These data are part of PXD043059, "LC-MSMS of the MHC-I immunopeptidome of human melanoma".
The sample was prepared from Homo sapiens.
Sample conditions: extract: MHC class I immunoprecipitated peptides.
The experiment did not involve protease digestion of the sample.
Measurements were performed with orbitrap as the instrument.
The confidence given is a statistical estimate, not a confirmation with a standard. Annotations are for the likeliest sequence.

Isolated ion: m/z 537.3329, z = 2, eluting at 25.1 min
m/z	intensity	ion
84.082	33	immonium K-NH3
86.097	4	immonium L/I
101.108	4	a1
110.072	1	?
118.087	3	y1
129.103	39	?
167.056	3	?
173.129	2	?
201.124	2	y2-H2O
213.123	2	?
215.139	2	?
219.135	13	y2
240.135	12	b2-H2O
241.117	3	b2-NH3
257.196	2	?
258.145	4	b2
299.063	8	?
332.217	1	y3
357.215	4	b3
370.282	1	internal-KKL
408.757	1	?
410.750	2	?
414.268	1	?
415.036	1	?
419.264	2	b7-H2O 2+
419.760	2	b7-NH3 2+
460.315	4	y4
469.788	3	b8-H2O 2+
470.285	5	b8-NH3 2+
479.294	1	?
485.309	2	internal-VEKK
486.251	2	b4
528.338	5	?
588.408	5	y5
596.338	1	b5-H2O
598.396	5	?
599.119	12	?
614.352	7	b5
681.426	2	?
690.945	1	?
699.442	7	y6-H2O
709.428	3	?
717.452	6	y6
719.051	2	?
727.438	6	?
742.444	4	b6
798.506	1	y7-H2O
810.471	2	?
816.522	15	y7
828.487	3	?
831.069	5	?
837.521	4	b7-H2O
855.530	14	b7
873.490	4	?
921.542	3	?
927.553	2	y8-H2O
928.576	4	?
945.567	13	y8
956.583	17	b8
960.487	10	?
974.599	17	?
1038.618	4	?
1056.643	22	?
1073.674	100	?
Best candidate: KEVEKKLTV (99%)
Mods: none
Molecular formula: C48H88N12O15
Share of listed intensity explained: 42%
Cleavages seen: 8 of 8
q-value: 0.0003
Source protein: PSME3-interacting protein (PSME3IP1, Q9GZU8)
Protein's organism: Homo sapiens
Precursor neutral mass: 1072.651 Da
Order not fixed by the main ion series: none